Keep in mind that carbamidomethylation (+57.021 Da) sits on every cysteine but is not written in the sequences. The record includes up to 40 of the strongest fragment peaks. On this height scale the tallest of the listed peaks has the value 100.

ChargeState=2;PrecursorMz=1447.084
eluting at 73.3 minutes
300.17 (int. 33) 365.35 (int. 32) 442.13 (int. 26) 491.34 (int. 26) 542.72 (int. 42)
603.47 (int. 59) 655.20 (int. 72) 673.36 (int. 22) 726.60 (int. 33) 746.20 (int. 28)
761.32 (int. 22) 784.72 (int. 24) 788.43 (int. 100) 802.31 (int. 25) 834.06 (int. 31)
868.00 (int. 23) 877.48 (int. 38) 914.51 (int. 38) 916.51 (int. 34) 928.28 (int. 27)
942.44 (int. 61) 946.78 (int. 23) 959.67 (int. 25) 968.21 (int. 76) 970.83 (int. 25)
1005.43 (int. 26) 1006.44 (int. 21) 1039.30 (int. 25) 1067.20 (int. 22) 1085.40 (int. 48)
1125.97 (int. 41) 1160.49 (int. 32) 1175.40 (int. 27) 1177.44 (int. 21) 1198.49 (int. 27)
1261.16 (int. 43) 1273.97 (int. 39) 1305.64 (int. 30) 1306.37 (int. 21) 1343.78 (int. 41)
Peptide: EDGELEEGELEDDGAEETQDTSGGPER - possible, 60%; or other - possible, 40%
Measured neutral mass: 2892.153 Da
Labelled peaks: 655.20 -> b6-H2O, 673.36 -> b6, 802.31 -> b7, 928.28 -> y9-H2O, 1175.40 -> y22^2, 1305.64 -> y12

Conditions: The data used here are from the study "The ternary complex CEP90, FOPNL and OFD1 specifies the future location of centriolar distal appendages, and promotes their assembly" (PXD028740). Organism(s): Homo sapiens. Sample details: strain: HEK293 Flp-In T-REx; material: centrosome-nucleus complexes; extract: streptavidin pull-down (BioID). Proteolysis was carried out with trypsin. Fragmentation: CID; instrument: Orbitrap Fusion. Fragment tolerance: 0.5 m/z.